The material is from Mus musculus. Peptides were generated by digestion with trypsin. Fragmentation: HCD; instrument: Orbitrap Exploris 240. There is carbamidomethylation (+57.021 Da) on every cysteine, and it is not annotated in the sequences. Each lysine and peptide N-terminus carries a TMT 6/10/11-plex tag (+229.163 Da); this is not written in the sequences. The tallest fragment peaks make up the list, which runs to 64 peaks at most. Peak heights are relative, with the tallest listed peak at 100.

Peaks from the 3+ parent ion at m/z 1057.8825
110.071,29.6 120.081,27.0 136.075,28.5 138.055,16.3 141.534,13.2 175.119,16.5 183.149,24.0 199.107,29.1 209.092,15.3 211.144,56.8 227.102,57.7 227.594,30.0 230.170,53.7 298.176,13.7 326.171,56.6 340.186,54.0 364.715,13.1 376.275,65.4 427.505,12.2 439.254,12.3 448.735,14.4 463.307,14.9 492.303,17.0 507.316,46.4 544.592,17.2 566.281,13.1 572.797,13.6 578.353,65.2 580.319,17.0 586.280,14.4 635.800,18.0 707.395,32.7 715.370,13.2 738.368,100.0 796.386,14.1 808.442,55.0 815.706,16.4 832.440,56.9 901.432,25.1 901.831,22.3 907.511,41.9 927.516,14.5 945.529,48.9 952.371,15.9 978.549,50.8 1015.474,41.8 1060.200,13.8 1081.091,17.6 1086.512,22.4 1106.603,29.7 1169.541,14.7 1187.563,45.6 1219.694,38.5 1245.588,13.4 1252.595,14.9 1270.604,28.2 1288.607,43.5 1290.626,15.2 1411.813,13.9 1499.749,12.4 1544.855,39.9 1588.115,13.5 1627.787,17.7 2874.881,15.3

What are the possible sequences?
VYMDYNATTPLEPEVIQAVTEAMK
Estimated confidence: firm, 99%
Competing matches: -

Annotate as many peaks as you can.
| m/z | ion |
|---|---|
| 376.275 | y_1 +K |
| 507.316 | y_2 +M |
| 578.353 | y_3 +A |
| 707.395 | y_4 +E |
| 808.442 | y_5 +T |
| 907.511 | y_6 +V |
| 978.549 | y_7 +A |
| 1106.603 | y_8 +Q |
| 1219.694 | y_9 +I |
| 1544.855 | y_12 +PEV |
| 492.303 | b_2 +VY |
| 738.368 | b_4 +MD |
| 901.432 | b_5 +Y |
| 1015.474 | b_6 +N |
| 1086.512 | b_7 +A |
| 1187.563 | b_8 +T |
| 1288.607 | b_9 +T |
| 1627.787 | b_12 +PLE |
| 1169.541 | b_8-H2O |
| 1270.604 | b_9-H2O |
| 183.149 | internal PL-CO |
| 199.107 | internal TP |
| 209.092 | internal EP-H2O |
| 211.144 | internal PL |
| 227.102 | internal EP |
| 326.171 | internal PEV |
| 340.186 | internal PLE |
| 439.254 | internal PEVI |
| 566.281 | internal PLEPE |
| 136.075 | imm Y |
| 230.170 | tag ion |

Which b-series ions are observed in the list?
b2, b4, b5, b6, b7, b8, b9 and b12.

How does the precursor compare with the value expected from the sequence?
The error is -0.9 ppm relative to the theoretical m/z of 1057.8834.